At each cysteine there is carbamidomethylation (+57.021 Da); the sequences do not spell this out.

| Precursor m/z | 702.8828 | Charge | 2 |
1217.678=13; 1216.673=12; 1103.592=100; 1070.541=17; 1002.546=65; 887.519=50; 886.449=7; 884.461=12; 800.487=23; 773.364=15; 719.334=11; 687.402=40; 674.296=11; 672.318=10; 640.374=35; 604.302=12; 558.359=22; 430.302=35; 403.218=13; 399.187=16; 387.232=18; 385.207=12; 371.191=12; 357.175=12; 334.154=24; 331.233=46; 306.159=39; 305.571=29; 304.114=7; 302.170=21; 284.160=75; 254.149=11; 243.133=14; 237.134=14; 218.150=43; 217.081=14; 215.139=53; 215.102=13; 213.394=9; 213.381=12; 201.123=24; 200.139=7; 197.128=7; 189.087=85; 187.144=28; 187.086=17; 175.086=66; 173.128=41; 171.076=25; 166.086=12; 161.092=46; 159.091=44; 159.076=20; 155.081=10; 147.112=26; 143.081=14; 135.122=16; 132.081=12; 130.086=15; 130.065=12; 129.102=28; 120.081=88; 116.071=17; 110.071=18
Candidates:
1. TSITDSLEQVLAK: almost certain, 99%
Mods: none; Calculated monoisotopic mass: 1403.7508 Da; Error: +0.2 ppm; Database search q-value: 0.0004; Measured neutral mass: 1403.751 Da
Fragment annotation: {"y1-H2O+": 129.102, "y1-NH3+": 130.086, "y1+": 147.112, "a2+": 161.092, "b2-H2O+": 171.076, "internal IT-CO": 187.144, "b2+": 189.087, "internal IT-H2O": 197.128, "y2-H2O+": 200.139, "y2-NH3+": 201.123, "internal IT": 215.139, "internal TD": 217.081, "y2+": 218.150, "internal LE": 243.133, "b3-H2O+": 284.160, "b3+": 302.170, "internal TDS": 304.114, "y3+": 331.233, "internal EQV": 357.175, "internal LEQ": 371.191, "b4-H2O+": 385.207, "b4+": 403.218, "y4+": 430.302, "y5+": 558.359, "y6+": 687.402, "y7+": 800.487, "y8+": 887.519, "y9+": 1002.546, "y10+": 1103.592, "y11+": 1216.673, "y11+ iso1": 1217.678}

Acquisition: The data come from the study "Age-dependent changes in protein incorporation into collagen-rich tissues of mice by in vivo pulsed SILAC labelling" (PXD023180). Sample: Mus musculus. Bone/cartilage: DTT/IAA, 4 M GuHCl, trypsin; plasma and cryomilled skin: urea/SDS extraction, methanol/chloroform precipitation, trypsin; C18 SPE. Nano-LC (50 cm EASY-Spray, 60 min gradient) on Orbitrap Fusion Lumos or Q Exactive HF. Sample details: treatment: pulsed SILAC heavy lysine diet. Proteins were digested with trypsin. Fragmented using HCD.